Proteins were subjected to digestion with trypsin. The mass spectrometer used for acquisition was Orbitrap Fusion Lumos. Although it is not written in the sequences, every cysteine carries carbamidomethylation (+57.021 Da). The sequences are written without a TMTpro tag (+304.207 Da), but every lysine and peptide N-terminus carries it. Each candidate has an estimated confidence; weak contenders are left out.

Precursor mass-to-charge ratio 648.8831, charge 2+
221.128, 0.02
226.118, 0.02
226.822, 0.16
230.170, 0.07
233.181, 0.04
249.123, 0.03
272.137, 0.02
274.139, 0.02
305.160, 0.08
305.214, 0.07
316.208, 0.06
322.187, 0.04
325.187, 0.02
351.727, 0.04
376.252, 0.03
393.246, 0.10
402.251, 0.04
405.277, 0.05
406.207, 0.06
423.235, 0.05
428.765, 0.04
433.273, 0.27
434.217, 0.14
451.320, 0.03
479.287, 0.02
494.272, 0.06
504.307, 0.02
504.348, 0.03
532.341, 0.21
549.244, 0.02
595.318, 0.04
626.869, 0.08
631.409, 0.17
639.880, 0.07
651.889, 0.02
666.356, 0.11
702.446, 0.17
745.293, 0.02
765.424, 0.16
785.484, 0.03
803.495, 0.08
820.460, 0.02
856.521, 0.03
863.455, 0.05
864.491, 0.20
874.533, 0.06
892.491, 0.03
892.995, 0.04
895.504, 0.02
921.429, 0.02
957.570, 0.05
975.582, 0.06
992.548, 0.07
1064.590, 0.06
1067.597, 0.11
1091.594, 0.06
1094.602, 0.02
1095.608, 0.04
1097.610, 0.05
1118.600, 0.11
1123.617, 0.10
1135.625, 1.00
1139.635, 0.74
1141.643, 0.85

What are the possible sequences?
QVVATATFR
Assignment confidence: 0.99

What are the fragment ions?
internal TAT	274.139
y2-NH3	305.160
tag ion	305.214
y2	322.187
a1	405.277
y3-NH3	406.207
y3	423.235
b1	433.273
y4	494.272
a2	504.348
b2	532.341
y5	595.318
b3	631.409
prec-H2O++	639.880
y6	666.356
b4	702.446
y7	765.424
b5-H2O	785.484
b5	803.495
b6-H2O	856.521
y8	864.491
b6	874.533
b7-H2O	957.570
b7	975.582

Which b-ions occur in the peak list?
b1, b2, b3, b4, b5, b6 and b7.

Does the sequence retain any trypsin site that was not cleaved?
No, none.